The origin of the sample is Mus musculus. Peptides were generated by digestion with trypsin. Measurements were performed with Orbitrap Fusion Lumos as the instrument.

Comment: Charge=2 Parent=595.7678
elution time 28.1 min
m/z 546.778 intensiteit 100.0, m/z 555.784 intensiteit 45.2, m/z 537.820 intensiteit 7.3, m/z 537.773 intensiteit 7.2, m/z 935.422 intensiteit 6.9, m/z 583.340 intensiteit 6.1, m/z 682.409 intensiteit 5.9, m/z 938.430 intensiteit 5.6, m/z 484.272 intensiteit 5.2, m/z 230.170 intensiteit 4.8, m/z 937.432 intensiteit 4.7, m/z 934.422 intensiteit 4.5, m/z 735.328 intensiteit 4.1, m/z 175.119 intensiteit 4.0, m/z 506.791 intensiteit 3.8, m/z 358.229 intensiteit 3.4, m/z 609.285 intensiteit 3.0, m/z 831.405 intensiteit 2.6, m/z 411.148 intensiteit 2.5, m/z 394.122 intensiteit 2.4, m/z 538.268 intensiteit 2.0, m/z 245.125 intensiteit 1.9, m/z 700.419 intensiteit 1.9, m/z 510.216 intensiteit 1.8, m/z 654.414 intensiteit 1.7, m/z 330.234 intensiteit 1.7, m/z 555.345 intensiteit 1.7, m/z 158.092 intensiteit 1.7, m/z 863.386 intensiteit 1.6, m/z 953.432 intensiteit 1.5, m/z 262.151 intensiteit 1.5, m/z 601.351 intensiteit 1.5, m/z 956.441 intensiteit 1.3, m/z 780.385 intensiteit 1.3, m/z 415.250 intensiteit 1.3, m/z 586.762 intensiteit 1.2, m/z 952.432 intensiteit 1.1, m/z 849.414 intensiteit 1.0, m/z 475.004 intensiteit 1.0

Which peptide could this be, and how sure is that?
1. [TMT6plex]-QGS[Phospho]VVC[Methylthio]SR, 0.99

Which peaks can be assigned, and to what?
158.092 is y1-NH3; 175.119 is y1; 230.170 is intact tag; 245.125 is y2-NH3; 262.151 is y2; 330.234 is a1; 358.229 is b1; 394.122 is y3-NH3; 411.148 is y3; 415.250 is b2; 484.272 is b3-H3PO4; 510.216 is y4; 546.778 is precursor-H3PO4++; 583.340 is b4-H3PO4; 586.762 is precursor-H2O++; 609.285 is y5; 682.409 is b5-H3PO4; 735.328 is y7-H3PO4; 780.385 is b5; 831.405 is b6-H3PO4